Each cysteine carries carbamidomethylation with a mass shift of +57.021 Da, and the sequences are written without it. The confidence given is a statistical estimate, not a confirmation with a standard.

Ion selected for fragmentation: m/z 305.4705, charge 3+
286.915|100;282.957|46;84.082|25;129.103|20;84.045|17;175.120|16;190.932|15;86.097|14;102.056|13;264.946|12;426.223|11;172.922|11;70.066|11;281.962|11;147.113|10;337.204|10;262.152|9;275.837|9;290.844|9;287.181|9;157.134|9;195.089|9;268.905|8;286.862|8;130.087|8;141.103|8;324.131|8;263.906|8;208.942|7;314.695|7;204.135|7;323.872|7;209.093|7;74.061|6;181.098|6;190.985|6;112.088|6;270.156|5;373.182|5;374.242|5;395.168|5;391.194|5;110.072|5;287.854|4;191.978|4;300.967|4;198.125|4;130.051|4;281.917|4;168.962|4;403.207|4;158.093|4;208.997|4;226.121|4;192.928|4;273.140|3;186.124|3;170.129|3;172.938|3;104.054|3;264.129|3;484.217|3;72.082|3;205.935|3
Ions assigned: {"175.120": "y1 +R", "262.152": "y2 +S", "391.194": "y3 +E", "195.089": "b2 +GH", "324.131": "b3 +E", "395.168": "b4 +A", "158.093": "y1-NH3", "373.182": "y3-H2O", "84.045": "Imm-E-H2O", "102.056": "Imm-E", "110.072": "Imm-H", "112.088": "Imm-R-NH3"}
Putative peptide: GHEAEESR
How sure: 90%
Also possible: none
Molecular formula: C35H55N13O16
Theoretical neutral mass: 913.3890 Da
Precursor error: +0.8 ppm
Explained intensity: 17%
Observed mass: 913.390 Da
Residues the ladder does not order: G1-H2

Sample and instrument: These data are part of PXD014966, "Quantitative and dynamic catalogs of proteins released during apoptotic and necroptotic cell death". Derived from Homo sapiens. Experimental condition: time: 7 h; method: label-free. Protease used: trypsin. Fragmentation mode: HCD.